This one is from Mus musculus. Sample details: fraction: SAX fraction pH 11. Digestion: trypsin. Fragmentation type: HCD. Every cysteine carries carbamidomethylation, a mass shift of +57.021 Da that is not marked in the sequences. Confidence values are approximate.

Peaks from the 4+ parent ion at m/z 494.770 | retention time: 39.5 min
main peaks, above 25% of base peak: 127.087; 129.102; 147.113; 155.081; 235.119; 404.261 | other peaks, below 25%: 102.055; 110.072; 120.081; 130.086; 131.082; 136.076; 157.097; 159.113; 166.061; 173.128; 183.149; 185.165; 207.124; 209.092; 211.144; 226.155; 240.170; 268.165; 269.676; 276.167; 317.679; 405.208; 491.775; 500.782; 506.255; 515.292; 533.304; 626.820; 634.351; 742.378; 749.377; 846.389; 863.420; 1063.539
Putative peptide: GPLPKPHSVSLNDTETRK, 0.99
Chemical formula: C85H142N26O28 | Monoisotopic mass: 1975.0487 Da | Explained intensity: 83% | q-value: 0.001 | Observed mass: 1975.051 Da | Order not fixed by the main ion series: G1-P2, P4-K5, P6-V9, T16-R17
Matched peaks: 102.055 is imm(E); 110.072 is imm(H); 127.087 is a2; 129.102 is y1-H2O; 130.086 is y1-NH3; 147.113 is y1; 155.081 is b2; 183.149 is internal-PL-CO; 207.124 is internal-PH-CO; 211.144 is internal-PL; 226.155 is internal-PK; 235.119 is internal-PH; 240.170 is a3; 268.165 is b3; 317.679 is y5++; 404.261 is y3; 491.775 is b10-H2O++; 500.782 is b10++; 515.292 is y4-H2O; 533.304 is y4; 634.351 is y5; 742.378 is y13++; 749.377 is y6; 846.389 is y7-NH3; 863.420 is y7; 1063.539 is y9